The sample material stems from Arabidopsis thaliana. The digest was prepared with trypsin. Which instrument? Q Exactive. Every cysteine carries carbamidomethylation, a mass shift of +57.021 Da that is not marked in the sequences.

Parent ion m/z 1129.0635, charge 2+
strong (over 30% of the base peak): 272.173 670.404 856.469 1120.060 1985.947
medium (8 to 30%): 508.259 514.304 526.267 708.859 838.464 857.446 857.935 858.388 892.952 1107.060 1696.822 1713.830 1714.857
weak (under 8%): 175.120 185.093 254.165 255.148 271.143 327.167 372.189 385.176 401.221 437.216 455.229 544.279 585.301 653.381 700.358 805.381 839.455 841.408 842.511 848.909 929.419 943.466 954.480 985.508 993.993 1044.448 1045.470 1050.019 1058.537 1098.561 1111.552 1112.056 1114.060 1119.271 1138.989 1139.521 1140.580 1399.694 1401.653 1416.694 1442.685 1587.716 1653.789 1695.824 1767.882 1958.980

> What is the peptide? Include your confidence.
AAQTTAPAESTASVDADRLEPR (confidence 99%)

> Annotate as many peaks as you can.
y(1)	175.120
y(2)	272.173
y(3)	401.221
y(4)	514.304
y(5)	670.404
y(7)	856.469
y(13)	1416.694
y(13)^2+	708.859
y(16)	1713.830
y(17)^2+	892.952
y(18)^2+	943.466
y(19)^2+	993.993
b(3)	271.143
b(4)	372.189
b(6)	544.279
b(9)	841.408
b(15)	1401.653
b(17)	1587.716
b(20)	1985.947
y(2)-NH3	255.148
y(5)-NH3	653.381
y(7)-H2O	838.464
y(8)-NH3	954.480
y(10)-NH3	1140.580
y(13)-NH3	1399.694
y(13)-NH3^2+	700.358
y(16)-H2O	1695.824
y(16)-NH3	1696.822
y(16)-NH3^2+	848.909
y(17)-NH3	1767.882
b(5)-H2O	455.229
b(6)-H2O	526.267
prec-H2O^2+	1120.060
internal PAES	385.176

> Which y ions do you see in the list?
y1, y2, y3, y4, y5, y7, y13, y16, y17, y18 and y19.

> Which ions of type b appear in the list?
b3, b4, b6, b9, b15, b17 and b20.

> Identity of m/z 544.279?
m/z 544.279 is identified as b(6), representing the first 6 residues (AAQTTA), charge 1+.